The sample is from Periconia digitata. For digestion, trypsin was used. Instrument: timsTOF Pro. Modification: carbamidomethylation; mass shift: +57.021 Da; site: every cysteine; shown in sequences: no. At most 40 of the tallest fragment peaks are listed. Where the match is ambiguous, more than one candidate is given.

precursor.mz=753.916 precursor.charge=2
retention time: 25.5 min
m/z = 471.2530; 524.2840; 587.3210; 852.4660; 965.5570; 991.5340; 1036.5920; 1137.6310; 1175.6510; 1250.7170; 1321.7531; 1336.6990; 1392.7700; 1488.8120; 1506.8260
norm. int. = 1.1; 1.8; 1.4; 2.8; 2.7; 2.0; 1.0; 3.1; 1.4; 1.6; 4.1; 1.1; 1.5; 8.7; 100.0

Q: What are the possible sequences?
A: NAALTAIHQALAQGK
Reliability: 0.99

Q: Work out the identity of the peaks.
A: b5 = 471.25, b6-18 = 524.28, y8 = 852.47, y9 = 965.56, b10 = 991.53, y10 = 1036.59, y11 = 1137.63, b12 = 1175.65, y12 = 1250.72, y13 = 1321.75, y14 = 1392.77, precursor = 1506.83

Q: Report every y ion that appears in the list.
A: y8, y9, y10, y11, y12, y13 and y14.